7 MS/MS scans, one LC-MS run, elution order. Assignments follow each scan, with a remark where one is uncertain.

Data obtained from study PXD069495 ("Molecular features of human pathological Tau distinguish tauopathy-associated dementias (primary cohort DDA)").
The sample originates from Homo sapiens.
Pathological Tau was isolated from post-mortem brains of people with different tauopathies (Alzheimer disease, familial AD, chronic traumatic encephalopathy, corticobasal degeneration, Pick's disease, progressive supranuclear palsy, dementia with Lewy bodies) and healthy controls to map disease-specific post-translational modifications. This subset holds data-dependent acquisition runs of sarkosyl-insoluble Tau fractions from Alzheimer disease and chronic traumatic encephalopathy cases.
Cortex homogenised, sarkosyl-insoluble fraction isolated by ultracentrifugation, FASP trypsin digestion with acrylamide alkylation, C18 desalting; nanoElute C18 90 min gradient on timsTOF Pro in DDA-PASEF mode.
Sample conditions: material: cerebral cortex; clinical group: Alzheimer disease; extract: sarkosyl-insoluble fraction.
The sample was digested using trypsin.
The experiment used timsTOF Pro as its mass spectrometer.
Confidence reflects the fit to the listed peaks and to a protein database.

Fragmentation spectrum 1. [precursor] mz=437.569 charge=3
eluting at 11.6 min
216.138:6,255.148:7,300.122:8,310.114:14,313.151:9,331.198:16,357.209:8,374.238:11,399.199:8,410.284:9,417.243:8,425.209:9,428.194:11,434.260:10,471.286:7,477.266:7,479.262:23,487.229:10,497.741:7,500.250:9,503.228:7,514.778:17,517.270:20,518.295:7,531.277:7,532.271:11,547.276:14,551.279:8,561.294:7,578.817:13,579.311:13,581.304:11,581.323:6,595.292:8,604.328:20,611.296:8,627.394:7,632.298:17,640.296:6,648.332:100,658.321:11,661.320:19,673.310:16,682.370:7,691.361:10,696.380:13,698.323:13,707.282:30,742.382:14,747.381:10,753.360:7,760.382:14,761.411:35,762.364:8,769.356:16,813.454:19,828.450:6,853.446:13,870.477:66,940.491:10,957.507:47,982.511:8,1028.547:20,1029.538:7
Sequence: GPGAASGGERPNLK (confidence 99%)
Formula: C54H91N19O19
Explained intensity: 27%
Identified fragments: 357.209 = y3-NH3+, 374.238 = y3+, 471.286 = y4+, 479.262 = y9++, 514.778 = y10++, 627.394 = y5+, 813.454 = y7+, 853.446 = y8-NH3+, 870.477 = y8+, 940.491 = y9-NH3+, 957.507 = y9+, 1028.547 = y10+

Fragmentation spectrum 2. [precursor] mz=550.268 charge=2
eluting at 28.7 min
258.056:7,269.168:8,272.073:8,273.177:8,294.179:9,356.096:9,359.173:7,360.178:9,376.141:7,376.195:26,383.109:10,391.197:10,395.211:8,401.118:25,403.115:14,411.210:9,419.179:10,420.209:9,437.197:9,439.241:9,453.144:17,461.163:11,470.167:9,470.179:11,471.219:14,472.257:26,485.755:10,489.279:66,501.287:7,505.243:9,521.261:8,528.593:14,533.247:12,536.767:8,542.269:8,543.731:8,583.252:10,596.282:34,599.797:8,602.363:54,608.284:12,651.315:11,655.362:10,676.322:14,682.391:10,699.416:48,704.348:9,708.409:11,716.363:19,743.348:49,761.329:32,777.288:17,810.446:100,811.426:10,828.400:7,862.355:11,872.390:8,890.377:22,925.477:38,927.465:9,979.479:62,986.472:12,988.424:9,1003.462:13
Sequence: C[+71.0371]DE[-18.0106]PILSNR (confidence 50%); else C[+71.0371]D[-18.0106]EPILSNR (confidence 40%)
Identified fragments, assuming the first: 272.073 = b2-H2O+, 376.195 = y3+, 401.118 = b3+, 472.257 = y4-NH3+, 489.279 = y4+, 602.363 = y5+, 682.391 = y6-NH3+, 699.416 = y6+, 810.446 = y7+, 925.477 = y8+

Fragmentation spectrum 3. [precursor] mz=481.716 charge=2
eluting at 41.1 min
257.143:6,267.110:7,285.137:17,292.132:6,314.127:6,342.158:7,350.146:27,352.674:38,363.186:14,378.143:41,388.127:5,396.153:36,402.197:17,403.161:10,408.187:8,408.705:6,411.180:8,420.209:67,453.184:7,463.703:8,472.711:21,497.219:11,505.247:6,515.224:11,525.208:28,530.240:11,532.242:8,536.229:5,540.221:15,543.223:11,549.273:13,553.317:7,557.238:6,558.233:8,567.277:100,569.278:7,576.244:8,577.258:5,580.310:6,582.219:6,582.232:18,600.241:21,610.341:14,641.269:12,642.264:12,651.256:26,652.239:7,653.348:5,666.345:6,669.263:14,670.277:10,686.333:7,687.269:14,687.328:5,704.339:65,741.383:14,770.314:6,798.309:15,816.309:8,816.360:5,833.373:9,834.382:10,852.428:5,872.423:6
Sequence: EEHFGSEK (confidence 99%)
Formula: C41H59N11O16
Explained intensity: 65%
Identified fragments: 267.110 = int. EH, 285.137 = int. HF, 342.158 = int. HFG, 352.674 = y6++, 363.186 = y3+, 378.143 = b3-H2O+, 396.153 = b3+, 402.197 = y4-H2O+, 408.187 = y7-H2O++, 420.209 = y4+, 472.711 = precursor-H2O++, 515.224 = a4+, 525.208 = b4-H2O+, 543.223 = b4+, 549.273 = y5-H2O+, 567.277 = y5+, 582.232 = b5-H2O+, 600.241 = b5+, 669.263 = b6-H2O+, 686.333 = y6-H2O+, 687.269 = b6+, 704.339 = y6+, 798.309 = b7-H2O+, 816.309 = b7+, 816.360 = y7-NH3+, 833.373 = y7+

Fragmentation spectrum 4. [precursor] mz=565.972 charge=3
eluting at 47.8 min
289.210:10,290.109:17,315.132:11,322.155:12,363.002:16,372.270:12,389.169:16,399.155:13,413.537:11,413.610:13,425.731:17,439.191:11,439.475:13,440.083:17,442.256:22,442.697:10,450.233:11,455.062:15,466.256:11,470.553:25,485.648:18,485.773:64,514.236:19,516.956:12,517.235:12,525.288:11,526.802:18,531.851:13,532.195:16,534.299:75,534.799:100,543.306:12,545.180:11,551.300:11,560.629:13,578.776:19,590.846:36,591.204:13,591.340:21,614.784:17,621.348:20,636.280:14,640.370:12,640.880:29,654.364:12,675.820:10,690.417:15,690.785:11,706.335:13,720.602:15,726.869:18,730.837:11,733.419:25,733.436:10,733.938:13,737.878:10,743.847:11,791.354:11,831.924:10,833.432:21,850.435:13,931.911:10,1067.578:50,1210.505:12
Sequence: DDSVVIPSHQVSTLAK (confidence 85%)
Formula: C73H122N20O26
Explained intensity: 36%
Identified fragments: 322.155 = int. PSH, 399.155 = b4-H2O+, 442.256 = y8++, 485.773 = y9++, 525.288 = y10-H2O++, 534.299 = y10++, 534.799 = y10++ 13C, 590.846 = y11++, 640.370 = y12++, 733.419 = y14++, 1067.578 = y10+

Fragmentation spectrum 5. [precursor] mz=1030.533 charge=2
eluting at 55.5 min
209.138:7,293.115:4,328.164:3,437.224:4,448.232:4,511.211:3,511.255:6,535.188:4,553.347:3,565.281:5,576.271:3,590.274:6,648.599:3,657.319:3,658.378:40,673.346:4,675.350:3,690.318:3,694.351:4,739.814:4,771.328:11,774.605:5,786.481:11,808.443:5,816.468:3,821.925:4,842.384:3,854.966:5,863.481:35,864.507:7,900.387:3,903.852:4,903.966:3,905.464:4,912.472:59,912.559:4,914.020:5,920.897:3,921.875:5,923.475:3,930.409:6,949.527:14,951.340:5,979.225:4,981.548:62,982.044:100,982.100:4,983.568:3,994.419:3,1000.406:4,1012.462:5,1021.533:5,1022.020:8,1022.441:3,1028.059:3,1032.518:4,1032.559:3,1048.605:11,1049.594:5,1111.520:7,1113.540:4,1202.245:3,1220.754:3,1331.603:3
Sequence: HVPGGGS[+79.9663]VQIVYKPVDLSK (confidence 85%)
Formula: C90H147N24O29P
Explained intensity: 64%
Identified fragments: 209.138 = a2+, 448.232 = b5+, 658.378 = y6+, 673.346 = b8-H3PO4+, 771.328 = b8+, 786.481 = y7+, 863.481 = y17-H3PO4++, 903.966 = y17-NH3++, 912.472 = y17++, 981.548 = precursor-H3PO4++, 982.044 = precursor-H3PO4++ 13C, 1012.462 = b10+, 1021.533 = precursor-H2O++, 1022.020 = precursor-NH3++, 1048.605 = y9+

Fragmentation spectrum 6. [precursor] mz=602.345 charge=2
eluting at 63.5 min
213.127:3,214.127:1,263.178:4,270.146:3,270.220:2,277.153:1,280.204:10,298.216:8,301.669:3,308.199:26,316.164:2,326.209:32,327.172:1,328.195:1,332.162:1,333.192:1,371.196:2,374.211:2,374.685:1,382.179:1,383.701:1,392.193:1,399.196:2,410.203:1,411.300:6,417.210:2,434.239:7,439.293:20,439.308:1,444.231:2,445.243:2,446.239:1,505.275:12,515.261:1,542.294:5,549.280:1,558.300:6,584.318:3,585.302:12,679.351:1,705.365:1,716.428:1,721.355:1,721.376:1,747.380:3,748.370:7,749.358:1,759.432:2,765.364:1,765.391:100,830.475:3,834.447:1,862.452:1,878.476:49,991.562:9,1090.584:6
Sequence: [+27.9949]-LALIAADYAVR (confidence 35%)
Identified fragments: 213.127 = b2+, 298.216 = a3+, 308.199 = b3-H2O+, 326.209 = b3+, 328.195 = y3-NH3+, 371.196 = int. IAAD, 374.685 = y7-NH3++, 411.300 = a4+, 439.293 = b4+, 747.380 = y7-H2O+, 748.370 = y7-NH3+, 765.391 = y7+, 878.476 = y8+, 991.562 = y9+

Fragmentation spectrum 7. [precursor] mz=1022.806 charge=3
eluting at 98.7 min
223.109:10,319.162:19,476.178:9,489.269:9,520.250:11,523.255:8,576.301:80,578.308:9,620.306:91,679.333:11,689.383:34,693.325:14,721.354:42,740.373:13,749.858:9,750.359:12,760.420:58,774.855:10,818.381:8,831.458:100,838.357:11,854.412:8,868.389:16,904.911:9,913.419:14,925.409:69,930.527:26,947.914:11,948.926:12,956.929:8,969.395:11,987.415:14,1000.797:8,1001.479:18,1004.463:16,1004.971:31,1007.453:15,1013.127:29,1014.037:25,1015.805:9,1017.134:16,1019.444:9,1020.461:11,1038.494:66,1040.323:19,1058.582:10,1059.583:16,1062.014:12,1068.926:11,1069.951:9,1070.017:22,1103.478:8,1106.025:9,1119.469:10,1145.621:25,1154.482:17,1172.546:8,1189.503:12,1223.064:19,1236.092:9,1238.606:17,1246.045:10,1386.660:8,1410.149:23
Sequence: SYSSSSGSLMPSLENLDLSQVAAISNDLK, carrying an iron(III) ion in place of three protons (+52.911 Da) at an undetermined site (confidence 40%)
Identified fragments: 223.109 = a2+, 489.269 = y4+, 576.301 = y5+, 689.383 = y6+, 760.420 = y7+, 831.458 = y8+, 838.357 = b9-H2O+, 930.527 = y9+, 969.395 = b10-H2O+, 987.415 = b10+, 1017.134 = precursor-NH3+++, 1058.582 = y10+, 1106.025 = y20++, 1145.621 = y11+